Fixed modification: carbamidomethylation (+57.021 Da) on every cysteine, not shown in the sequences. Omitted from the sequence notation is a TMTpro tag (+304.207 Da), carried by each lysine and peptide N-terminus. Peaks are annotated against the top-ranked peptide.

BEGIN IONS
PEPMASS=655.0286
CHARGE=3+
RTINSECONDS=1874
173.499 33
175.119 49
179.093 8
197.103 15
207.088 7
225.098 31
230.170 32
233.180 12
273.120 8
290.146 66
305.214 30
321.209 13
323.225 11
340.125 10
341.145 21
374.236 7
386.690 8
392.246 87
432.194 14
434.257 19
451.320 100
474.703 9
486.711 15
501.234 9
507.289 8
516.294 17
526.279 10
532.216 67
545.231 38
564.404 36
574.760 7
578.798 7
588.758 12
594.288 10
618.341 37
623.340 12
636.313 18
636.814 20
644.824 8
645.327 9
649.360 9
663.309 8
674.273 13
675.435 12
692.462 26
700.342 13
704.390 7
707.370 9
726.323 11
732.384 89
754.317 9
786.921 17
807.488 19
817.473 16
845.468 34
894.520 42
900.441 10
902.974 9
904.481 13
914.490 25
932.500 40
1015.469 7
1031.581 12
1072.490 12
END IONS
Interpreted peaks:
y_1 +K	451.32
y_2 +L	564.40
y_3 +Q	692.46
y_4 +D	807.49
y_5 +S	894.52
y_6 +H	1031.58
y_6^2	516.29
b_1 +S	392.25
b_3 +PE	618.34
b_4 +N	732.38
b_5 +I	845.47
b_6 +S	932.50
b_8^2 +HS	578.80
b_9^2 +D	636.31
b_10^2 +Q	700.34
y_3-NH3	675.44
y_6-H2O^2	507.29
b_6-H2O	914.49
b_7-H2O^2	526.28
a_4	704.39
a_5	817.47
precursor-NH3^3	649.36
int SH-CO	197.10
int SH-H2O	207.09
int SH	225.10
int HSD	340.13
int PEN	341.15
cleaved tag	305.21
b_9^2+i	636.81
Possible sequences:
1. SPENISHSDQLK [99%]
Formula: C72[13C]14H141N19[15N]4O28; Protein: Cyclin-dependent kinase-like 5 (Cdkl5, A0ABK0LP10); Position in protein: 761-772; Measured neutral mass: 1962.064 Da; Order not fixed by the main ion series: P2-E3

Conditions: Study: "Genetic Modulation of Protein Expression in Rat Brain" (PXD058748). The origin of the sample is Rattus norvegicus. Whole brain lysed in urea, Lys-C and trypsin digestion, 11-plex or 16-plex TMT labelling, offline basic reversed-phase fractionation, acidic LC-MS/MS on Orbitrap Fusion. The sample: material: whole brain. The digest was prepared with trypsin. Measured on Orbitrap Fusion (HCD).